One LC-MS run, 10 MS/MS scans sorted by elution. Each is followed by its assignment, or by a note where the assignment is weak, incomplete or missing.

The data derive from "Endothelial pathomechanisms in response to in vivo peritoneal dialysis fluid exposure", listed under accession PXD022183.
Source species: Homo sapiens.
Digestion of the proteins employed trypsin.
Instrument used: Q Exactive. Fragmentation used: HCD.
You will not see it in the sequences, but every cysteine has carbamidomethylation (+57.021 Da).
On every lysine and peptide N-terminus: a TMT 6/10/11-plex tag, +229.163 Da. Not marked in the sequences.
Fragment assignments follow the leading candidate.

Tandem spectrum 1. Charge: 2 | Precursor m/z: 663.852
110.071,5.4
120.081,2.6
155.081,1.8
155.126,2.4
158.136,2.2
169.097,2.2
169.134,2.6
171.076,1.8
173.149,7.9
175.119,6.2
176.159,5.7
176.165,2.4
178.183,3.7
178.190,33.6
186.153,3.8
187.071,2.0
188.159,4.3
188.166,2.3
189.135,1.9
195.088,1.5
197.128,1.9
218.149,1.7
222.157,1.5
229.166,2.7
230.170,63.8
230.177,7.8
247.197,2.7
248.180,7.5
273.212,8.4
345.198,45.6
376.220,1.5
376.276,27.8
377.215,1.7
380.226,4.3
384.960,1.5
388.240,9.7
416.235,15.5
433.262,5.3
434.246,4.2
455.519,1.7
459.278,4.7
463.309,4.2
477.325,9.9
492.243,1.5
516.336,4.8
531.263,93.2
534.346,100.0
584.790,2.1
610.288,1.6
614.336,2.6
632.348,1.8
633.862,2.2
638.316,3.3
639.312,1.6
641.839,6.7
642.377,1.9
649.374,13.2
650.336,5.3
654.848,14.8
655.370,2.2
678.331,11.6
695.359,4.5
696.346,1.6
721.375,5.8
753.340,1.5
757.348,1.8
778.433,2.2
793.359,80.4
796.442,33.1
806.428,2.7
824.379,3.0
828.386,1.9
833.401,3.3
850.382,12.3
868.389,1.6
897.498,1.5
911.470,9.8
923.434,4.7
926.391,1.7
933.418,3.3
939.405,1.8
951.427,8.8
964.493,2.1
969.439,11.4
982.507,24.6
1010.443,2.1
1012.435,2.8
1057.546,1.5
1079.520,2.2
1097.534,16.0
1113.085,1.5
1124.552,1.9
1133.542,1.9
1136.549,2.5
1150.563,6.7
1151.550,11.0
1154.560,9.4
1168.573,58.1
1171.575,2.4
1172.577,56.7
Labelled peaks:
* 534.35 = y3
* 531.26 = b3
* 793.36 = b5
* 230.17 = intact tag
* 345.20 = b1
* 796.44 = y5
* 376.28 = y1
* 982.51 = y7
* 416.24 = b2
* 654.85 = precursor-H2O++
* 649.37 = y4
* 850.38 = b6
* 678.33 = b4
* 477.33 = y2
* 911.47 = y6
* 388.24 = a2
* 951.43 = b7
* 650.34 = a4
* 516.34 = y3-H2O
* 923.43 = a7
* 933.42 = b7-H2O
* 120.08 = Imm-F
* 778.43 = y5-H2O
* 964.49 = y7-H2O
* 187.07 = internal AD
* 632.35 = y4-NH3
Match: DADFN[+0.9840]GTK - 99%
Theoretical neutral mass: 1325.6869 Da; Source protein: Myosin-11 (MYH11, P35749); Precursor neutral mass: 1325.689 Da

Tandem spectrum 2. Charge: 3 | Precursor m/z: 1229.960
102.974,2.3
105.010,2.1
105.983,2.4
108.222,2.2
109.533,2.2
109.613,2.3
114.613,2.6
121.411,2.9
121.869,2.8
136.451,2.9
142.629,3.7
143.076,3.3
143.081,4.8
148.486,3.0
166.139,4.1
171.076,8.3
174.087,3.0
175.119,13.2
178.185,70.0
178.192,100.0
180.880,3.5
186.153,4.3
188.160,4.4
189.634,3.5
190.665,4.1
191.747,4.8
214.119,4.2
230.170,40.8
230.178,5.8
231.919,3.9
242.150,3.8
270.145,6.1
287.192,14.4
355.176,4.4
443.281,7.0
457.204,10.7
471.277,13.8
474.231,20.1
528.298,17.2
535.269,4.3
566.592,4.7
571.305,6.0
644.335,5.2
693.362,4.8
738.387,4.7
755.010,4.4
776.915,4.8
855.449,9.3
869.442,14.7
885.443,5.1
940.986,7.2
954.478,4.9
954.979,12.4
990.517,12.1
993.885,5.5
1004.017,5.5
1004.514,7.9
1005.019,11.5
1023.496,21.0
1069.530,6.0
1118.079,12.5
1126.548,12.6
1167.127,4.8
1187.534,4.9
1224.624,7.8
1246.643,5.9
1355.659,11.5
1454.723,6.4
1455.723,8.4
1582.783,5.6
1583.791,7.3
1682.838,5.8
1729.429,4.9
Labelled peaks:
* 230.17 = intact tag
* 1023.50 = b9
* 474.23 = y4
* 528.30 = b4
* 869.44 = b14++
* 287.19 = b1
* 471.28 = b3
* 175.12 = y1
* 1126.55 = y12
* 1355.66 = y15
* 1005.02 = b17++ M+2
* 457.20 = y4-NH3
* 1455.72 = y16 M+1
* 1004.51 = b17++ M+1
* 1583.79 = y18 M+1
* 443.28 = a3
* 1454.72 = y16
* 270.15 = internal P[+15.9949]GV
* 1069.53 = y11
* 1582.78 = y18
* 1004.02 = b17++
* 644.34 = y6
* 885.44 = y9
* 954.48 = b16++
* 535.27 = y11++
Match: GPSGPP[+15.9949]GP[+15.9949]DGNKGEP[+15.9949]GVVGAVGTAGPSGPSGLP[+15.9949]GER - 30%; GPSGP[+15.9949]P[+15.9949]GPDGNKGEP[+15.9949]GVVGAVGTAGPSGPSGLP[+15.9949]GER - 10%
Positional isomers that this scan does not fully resolve.
Precursor neutral mass: 3686.858 Da

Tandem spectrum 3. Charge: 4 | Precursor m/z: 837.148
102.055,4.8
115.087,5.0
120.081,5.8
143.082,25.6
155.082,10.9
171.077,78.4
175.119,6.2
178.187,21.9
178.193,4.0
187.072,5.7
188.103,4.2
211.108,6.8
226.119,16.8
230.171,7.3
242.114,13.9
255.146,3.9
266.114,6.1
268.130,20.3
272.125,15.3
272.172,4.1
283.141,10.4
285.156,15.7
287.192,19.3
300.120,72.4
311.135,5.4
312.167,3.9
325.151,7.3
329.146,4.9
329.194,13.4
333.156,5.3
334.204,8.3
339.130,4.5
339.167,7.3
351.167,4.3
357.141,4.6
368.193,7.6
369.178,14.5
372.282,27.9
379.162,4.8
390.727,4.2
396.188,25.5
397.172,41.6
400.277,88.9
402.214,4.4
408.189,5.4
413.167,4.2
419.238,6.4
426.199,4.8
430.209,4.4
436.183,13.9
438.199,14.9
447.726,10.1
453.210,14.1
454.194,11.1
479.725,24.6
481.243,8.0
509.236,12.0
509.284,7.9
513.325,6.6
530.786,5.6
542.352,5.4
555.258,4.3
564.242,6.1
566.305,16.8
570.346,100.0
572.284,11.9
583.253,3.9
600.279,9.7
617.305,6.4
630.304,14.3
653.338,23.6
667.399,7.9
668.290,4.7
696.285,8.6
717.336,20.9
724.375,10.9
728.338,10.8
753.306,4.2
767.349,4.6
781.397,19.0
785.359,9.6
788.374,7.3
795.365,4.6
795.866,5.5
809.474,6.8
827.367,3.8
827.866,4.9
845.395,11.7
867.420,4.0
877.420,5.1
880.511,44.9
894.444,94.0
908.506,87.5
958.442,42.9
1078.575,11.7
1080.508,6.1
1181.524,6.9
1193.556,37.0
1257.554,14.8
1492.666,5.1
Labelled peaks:
* 570.35 = b4
* 894.44 = y10-CH4SO
* 400.28 = b2
* 908.51 = b8
* 300.12 = internal P[+15.9949]GE
* 880.51 = a8
* 958.44 = y10
* 397.17 = internal PP[+15.9949]GE
* 1193.56 = y13-CH4SO
* 372.28 = a2
* 396.19 = internal P[+15.9949]GPQ
* 479.73 = y10++
* 653.34 = y7-CH4SO
* 717.34 = y7
* 268.13 = internal P[+15.9949]GP
* 287.19 = b1
* 781.40 = y9-CH4SO
* 566.31 = y6-CH4SO
* 438.20 = internal P[+15.9949]GPP[+15.9949]G
* 1257.55 = y13
* 630.30 = y6
* 453.21 = internal P[+15.9949]GPQG
* 242.11 = internal P[+15.9949]GA
* 329.19 = y3
* 509.24 = internal P[+15.9949]GPP[+15.9949]GA
* 845.40 = y9
* 1078.58 = b10
* 724.38 = y8-CH4SO
* 283.14 = internal GPQ
* 447.73 = y10-CH4SO++
* 600.28 = internal P[+15.9949]GPQGF
* 509.28 = y5-CH4SO
* 667.40 = b5
* 325.15 = internal GPP[+15.9949]G
* 788.37 = y8
* 230.17 = intact tag
* 339.17 = internal PP[+15.9949]GA
* 513.33 = b3
* 175.12 = y1
* 564.24 = y12-NH3++
* 1080.51 = y12-CH4SO
* 120.08 = Imm-F
* 795.87 = y17-CH4SO++ M+1
* 542.35 = a4
* 333.16 = internal QGF
* 1492.67 = y16-CH4SO
* 329.15 = internal P[+15.9949]GAS
* 827.87 = y17++ M+1
* 102.06 = Imm-E
* 357.14 = internal GEP[+15.9949]G
* 795.37 = y17-CH4SO++
* 430.21 = internal PQGF
* 413.17 = internal P[+15.9949]GEP[+15.9949]
* 272.17 = y2
* 312.17 = y3-NH3
* 255.15 = y2-NH3
* 827.37 = y17++
Match: GLP[+15.9949]GPP[+15.9949]GAP[+15.9949]GPQGFQGPP[+15.9949]GEP[+15.9949]GEP[+15.9949]GASGPM[+15.9949]GPR - 65%
Precursor neutral mass: 3344.563 Da

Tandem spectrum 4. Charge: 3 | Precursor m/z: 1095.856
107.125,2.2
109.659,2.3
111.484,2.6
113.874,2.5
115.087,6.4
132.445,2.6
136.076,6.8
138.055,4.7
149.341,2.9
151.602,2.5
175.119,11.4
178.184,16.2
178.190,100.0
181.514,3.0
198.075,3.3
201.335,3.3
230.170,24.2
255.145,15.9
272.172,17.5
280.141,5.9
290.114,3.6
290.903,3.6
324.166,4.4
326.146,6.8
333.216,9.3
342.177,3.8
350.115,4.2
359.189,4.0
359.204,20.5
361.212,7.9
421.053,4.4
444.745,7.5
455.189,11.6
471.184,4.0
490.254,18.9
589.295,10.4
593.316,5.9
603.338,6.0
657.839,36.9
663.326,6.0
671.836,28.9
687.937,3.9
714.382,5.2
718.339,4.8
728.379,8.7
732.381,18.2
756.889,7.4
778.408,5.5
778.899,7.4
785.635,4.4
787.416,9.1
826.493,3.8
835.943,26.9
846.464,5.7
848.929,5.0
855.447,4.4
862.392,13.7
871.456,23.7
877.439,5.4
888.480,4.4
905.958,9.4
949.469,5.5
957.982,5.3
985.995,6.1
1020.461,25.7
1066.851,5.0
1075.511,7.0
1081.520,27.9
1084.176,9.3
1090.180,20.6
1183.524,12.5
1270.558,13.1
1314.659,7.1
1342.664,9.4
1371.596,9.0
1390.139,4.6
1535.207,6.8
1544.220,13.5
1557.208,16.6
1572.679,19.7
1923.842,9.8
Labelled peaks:
* 671.84 = b10++
* 1020.46 = y10
* 230.17 = intact tag
* 871.46 = b5-NH3
* 359.20 = y3
* 1572.68 = y16
* 490.25 = b2
* 732.38 = b4
* 272.17 = y2
* 255.15 = y2-NH3
* 862.39 = y8
* 1270.56 = y12
* 1183.52 = y11
* 455.19 = internal PGGNE
* 175.12 = y1
* 589.30 = y5
* 1342.66 = b10
* 333.22 = a1
* 1371.60 = y13
* 728.38 = b11++
* 361.21 = b1
* 444.75 = b5++
* 778.90 = b12++
* 326.15 = internal PGGN
* 136.08 = Imm-Y
* 603.34 = b3
* 663.33 = b10-NH3++
* 718.34 = y6
* 888.48 = b5
* 342.18 = y3-NH3
Match: MELERPGGNEITRGGSTSYGTGSETESPR selected as M+1 - 90%
Theoretical neutral mass: 3283.5578 Da; Source protein: Fibrinogen alpha chain (FGA, P02671); Precursor neutral mass: 3284.546 Da (M+1 peak)

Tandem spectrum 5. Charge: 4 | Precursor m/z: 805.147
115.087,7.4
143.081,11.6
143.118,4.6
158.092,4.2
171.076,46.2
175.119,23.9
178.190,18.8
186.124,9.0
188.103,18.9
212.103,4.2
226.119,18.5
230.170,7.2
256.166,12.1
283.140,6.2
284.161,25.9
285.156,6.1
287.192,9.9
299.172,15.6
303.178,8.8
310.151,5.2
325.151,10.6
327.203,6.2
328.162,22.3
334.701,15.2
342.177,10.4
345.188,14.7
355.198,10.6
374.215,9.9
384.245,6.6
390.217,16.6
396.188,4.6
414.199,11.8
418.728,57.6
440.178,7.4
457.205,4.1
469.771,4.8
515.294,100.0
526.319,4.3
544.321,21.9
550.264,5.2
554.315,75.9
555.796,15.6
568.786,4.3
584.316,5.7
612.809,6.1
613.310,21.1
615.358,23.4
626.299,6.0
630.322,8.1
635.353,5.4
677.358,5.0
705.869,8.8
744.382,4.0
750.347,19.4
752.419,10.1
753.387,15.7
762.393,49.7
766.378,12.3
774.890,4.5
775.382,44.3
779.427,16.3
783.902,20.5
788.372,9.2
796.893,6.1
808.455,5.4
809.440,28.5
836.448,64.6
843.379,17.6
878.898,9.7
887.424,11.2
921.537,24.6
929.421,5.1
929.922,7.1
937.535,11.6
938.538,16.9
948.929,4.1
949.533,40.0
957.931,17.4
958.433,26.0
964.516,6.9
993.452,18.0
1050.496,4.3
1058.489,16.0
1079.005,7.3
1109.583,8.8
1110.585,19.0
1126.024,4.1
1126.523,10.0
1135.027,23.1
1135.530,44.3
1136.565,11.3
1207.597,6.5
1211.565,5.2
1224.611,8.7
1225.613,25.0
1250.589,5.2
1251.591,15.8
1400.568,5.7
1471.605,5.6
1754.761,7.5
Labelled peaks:
* 515.29 = y5
* 554.32 = b4
* 836.45 = b7
* 762.39 = b6-NH3
* 1135.53 = y24++ M+1
* 949.53 = b8
* 958.43 = y20++ M+1
* 284.16 = internal GLP[+15.9949]
* 921.54 = a8
* 175.12 = y1
* 1135.03 = y24++
* 328.16 = y3-NH3
* 750.35 = y15++
* 993.45 = y21++
* 843.38 = y17++
* 957.93 = y20++
* 779.43 = b6
* 1058.49 = y11
* 299.17 = internal QGL
* 345.19 = y3
* 887.42 = y9
* 355.20 = internal P[+15.9949]GLA
* 1126.52 = y24-NH3++
* 287.19 = b1
* 878.90 = y18++
* 630.32 = y6
* 230.17 = intact tag
* 929.92 = y19++ M+1
* 384.25 = b2
* 283.14 = internal GPQ
* 808.46 = a7
* 550.26 = internal PP[+15.9949]GPQG
* 1211.57 = y26-NH3++
* 929.42 = y19++
* 396.19 = internal P[+15.9949]GPQ
* 526.32 = a4
* 158.09 = y1-NH3
* 1126.02 = y24-H2O++
* 948.93 = y20-H2O++
Match: GPP[+15.9949]GPQGLP[+15.9949]GLAGTAGEP[+15.9949]GRDGNP[+15.9949]GSDGLP[+15.9949]GR - 75%
Precursor neutral mass: 3216.559 Da

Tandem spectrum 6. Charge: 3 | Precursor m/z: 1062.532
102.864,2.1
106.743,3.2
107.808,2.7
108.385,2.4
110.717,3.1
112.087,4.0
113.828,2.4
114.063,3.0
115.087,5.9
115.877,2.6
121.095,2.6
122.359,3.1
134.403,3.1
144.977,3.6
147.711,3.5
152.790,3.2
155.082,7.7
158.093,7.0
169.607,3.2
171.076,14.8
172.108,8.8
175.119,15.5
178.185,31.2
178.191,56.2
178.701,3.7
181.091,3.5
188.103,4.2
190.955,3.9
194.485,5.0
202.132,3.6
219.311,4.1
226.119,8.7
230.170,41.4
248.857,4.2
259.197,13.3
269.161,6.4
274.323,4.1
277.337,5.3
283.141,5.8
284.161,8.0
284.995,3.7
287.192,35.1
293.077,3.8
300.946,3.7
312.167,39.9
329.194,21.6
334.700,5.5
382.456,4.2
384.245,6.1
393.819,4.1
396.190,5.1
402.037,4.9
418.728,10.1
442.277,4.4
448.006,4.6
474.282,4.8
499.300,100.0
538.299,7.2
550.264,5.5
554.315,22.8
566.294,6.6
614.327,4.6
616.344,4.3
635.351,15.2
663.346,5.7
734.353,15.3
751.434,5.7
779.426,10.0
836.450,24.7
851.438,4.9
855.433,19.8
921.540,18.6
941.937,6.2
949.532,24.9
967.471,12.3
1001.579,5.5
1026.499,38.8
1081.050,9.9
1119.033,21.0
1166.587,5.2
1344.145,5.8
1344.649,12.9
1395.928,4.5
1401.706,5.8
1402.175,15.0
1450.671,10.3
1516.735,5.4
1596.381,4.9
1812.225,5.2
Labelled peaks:
* 499.30 = y5
* 230.17 = intact tag
* 312.17 = y3-NH3
* 1026.50 = y11
* 287.19 = b1
* 949.53 = b8
* 836.45 = b7
* 554.32 = b4
* 329.19 = y3
* 1119.03 = y24++
* 855.43 = y9
* 921.54 = a8
* 175.12 = y1
* 734.35 = y15++
* 171.08 = internal P[+15.9949]G
* 259.20 = a1
* 1344.65 = b27++ M+1
* 1450.67 = y15-NH3
* 779.43 = b6
* 226.12 = internal PQ
* 284.16 = internal GLP[+15.9949]
* 155.08 = internal GP
* 158.09 = y1-NH3
* 566.29 = internal P[+15.9949]GPQGL
* 941.94 = y20++
* 384.25 = b2
* 283.14 = internal GPQ
* 1344.15 = b27++
* 751.43 = a6
* 550.26 = internal PP[+15.9949]GPQG
* 396.19 = internal P[+15.9949]GPQ
* 614.33 = y6
* 442.28 = y4
* 112.09 = Imm-R-NH3
Match: GPP[+15.9949]GPQGLP[+15.9949]GLAGTAGEP[+15.9949]GRDGNPGSDGLPGR - 40%
Precursor neutral mass: 3184.574 Da

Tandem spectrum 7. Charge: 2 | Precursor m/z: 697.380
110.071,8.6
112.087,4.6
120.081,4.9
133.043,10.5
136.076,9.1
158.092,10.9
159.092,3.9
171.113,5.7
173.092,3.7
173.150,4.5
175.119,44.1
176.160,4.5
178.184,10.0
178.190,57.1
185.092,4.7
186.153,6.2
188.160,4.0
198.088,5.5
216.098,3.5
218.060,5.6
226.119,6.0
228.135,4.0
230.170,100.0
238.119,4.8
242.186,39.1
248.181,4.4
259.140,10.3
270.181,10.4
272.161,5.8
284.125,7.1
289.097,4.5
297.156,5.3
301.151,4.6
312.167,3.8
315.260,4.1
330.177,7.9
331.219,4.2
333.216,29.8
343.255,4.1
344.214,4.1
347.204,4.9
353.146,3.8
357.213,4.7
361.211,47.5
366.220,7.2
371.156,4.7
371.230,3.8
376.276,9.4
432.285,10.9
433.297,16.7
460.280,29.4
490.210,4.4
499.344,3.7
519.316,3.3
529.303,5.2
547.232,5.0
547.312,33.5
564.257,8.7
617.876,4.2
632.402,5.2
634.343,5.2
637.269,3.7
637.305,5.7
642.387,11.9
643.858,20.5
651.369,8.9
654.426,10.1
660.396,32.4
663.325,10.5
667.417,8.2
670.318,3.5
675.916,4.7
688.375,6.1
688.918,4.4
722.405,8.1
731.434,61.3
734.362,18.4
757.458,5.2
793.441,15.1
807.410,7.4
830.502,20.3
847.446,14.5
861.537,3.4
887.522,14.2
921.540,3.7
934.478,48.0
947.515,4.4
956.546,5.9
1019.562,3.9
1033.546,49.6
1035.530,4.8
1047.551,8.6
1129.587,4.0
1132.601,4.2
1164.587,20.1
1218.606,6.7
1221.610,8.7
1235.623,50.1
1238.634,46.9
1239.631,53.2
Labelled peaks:
* 230.17 = intact tag
* 731.43 = b5
* 1033.55 = y10
* 934.48 = y9
* 361.21 = b1
* 175.12 = y1
* 547.31 = b3
* 660.40 = b4
* 333.22 = a1
* 460.28 = b2
* 830.50 = b6
* 734.36 = y7
* 847.45 = y8
* 887.52 = b7
* 642.39 = b4-H2O
* 432.29 = a2
* 158.09 = y1-NH3
* 133.04 = Imm-C(cam)
* 663.33 = y6
* 259.14 = y2-NH3
* 564.26 = y5
* 1047.55 = b8
* 330.18 = y3-NH3
* 688.38 = precursor-H2O++
* 272.16 = internal SIA
* 171.11 = internal AV
* 218.06 = internal GC
* 632.40 = a4
* 529.30 = b3-H2O
* 547.23 = y5-NH3
* 347.20 = y3
* 112.09 = Imm-R-NH3
* 289.10 = internal GCA
* 490.21 = y4-NH3
* 228.14 = internal AVG
* 1019.56 = a8
* 371.23 = internal VSIA
* 173.09 = internal AT
* 519.32 = a3
Match: MVSIAVGCATR - 99%
Theoretical neutral mass: 1392.7420 Da; Source protein: Transketolase (TKT, P29401); Precursor neutral mass: 1392.745 Da

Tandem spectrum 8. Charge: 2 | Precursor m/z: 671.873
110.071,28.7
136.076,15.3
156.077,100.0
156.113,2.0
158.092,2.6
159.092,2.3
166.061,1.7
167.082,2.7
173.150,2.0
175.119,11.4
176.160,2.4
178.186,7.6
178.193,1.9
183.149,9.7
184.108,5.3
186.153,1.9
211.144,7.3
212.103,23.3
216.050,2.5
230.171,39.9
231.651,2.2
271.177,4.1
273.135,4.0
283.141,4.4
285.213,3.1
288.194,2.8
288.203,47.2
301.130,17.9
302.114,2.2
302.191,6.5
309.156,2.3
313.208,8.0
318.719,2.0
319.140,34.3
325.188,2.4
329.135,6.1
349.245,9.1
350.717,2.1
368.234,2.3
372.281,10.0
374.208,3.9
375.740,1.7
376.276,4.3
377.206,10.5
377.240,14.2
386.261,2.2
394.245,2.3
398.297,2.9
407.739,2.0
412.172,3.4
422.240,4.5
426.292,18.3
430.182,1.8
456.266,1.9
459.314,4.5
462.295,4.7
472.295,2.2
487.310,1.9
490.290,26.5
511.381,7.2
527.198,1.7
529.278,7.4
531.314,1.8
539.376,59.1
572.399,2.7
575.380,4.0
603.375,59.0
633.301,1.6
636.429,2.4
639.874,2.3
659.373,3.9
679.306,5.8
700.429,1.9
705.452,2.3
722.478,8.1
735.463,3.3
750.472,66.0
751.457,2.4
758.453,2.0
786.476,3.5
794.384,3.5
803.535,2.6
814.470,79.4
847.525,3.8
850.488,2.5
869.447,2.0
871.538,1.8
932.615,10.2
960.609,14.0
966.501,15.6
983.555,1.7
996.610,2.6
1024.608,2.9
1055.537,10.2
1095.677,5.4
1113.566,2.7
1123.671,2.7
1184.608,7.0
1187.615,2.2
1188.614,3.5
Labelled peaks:
* 156.08 = y1
* 814.47 = b5
* 750.47 = b5-CH4SO
* 539.38 = b3-CH4SO
* 603.38 = b3
* 230.17 = intact tag
* 319.14 = y2
* 110.07 = Imm-H
* 490.29 = b2
* 426.29 = b2-CH4SO
* 301.13 = y2-H2O
* 136.08 = Imm-Y
* 960.61 = b7-CH4SO
* 377.21 = b1
* 529.28 = y4
* 462.30 = a2
* 422.24 = internal LPNP
* 575.38 = a3
* 374.21 = internal PLY
* 847.53 = b6-CH4SO
* 786.48 = a5
* 1024.61 = b7
* 1123.67 = b8-CH4SO
* 996.61 = a7
* 325.19 = internal LPN
* 636.43 = b4-CH4SO
* 309.16 = internal PNP
* 639.87 = precursor-CH4SO++
* 700.43 = b4
Match: M[+15.9949]ILPNPLYH - 99%
Theoretical neutral mass: 1341.7318 Da; Source protein: Medium-chain acyl-CoA ligase ACSF2, mitochondrial (ACSF2, Q96CM8); Precursor neutral mass: 1341.731 Da

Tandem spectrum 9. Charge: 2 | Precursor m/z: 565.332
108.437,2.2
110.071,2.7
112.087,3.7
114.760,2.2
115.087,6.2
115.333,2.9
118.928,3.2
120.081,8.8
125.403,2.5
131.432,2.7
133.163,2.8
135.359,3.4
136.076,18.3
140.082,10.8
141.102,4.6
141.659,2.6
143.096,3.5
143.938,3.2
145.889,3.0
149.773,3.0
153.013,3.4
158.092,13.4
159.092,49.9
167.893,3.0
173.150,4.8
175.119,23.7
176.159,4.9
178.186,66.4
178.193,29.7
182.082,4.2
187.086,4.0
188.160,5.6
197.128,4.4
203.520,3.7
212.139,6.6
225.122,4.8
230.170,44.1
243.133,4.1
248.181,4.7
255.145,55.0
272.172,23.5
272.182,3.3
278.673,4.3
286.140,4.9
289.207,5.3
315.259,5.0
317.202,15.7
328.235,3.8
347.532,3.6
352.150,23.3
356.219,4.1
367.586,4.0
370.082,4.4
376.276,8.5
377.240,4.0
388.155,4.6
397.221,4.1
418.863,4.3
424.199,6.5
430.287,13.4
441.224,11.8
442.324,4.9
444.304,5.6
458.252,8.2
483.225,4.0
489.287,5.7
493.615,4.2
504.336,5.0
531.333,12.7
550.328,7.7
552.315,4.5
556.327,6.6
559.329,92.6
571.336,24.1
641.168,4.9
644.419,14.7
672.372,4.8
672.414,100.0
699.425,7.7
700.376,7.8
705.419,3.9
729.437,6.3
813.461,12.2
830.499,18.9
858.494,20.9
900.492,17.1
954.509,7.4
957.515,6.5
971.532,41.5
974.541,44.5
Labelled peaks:
* 672.41 = b4
* 559.33 = b3
* 255.15 = y2-NH3
* 159.09 = Imm-W
* 230.17 = intact tag
* 571.34 = y4
* 175.12 = y1
* 272.17 = y2
* 858.49 = b5
* 830.50 = a5
* 317.20 = b1
* 644.42 = a4
* 430.29 = b2
* 158.09 = y1-NH3
* 531.33 = a3
* 813.46 = y6
* 441.22 = y3-NH3
* 458.25 = y3
* 700.38 = y5
* 556.33 = precursor-H2O++
* 289.21 = a1
* 225.12 = internal LE-H2O
* 397.22 = internal LWP
* 356.22 = internal LEL
* 243.13 = internal LE
* 112.09 = Imm-R-NH3
Match: SLELWPR - 99%
Theoretical neutral mass: 1128.6494 Da; Source protein: Hormone-sensitive lipase (LIPE, Q05469); Precursor neutral mass: 1128.649 Da

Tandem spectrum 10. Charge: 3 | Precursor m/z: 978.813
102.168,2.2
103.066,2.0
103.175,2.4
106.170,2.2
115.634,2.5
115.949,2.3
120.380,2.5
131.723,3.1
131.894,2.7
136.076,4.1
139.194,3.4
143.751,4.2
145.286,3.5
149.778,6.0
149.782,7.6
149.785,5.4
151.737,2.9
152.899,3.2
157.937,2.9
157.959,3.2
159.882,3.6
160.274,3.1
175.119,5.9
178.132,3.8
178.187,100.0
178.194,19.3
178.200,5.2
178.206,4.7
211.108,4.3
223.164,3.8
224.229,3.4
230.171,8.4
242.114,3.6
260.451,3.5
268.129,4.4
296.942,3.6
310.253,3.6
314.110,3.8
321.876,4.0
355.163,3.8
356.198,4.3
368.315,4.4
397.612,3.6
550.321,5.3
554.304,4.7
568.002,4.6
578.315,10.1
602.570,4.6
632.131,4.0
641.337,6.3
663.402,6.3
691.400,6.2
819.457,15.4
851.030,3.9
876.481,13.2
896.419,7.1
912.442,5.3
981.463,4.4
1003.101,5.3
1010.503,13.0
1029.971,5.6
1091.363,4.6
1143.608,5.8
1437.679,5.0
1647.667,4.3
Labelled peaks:
* 819.46 = b6
* 876.48 = b7
* 1010.50 = y12
* 578.32 = b4
* 230.17 = intact tag
* 896.42 = y20++
* 641.34 = y7
* 663.40 = a5
* 691.40 = b5
* 175.12 = y1
* 1143.61 = b10
* 1029.97 = y23++
* 550.32 = a4
* 1437.68 = y16
* 554.30 = y6
* 981.46 = y22++
* 268.13 = internal GPP[+15.9949]
* 355.16 = internal PP[+15.9949]GS
* 242.11 = internal GPS
Match: GFSGLQGPP[+15.9949]GPP[+15.9949]GSP[+15.9949]GEQGPSGASGPAGPR - 35%
Precursor neutral mass: 2933.417 Da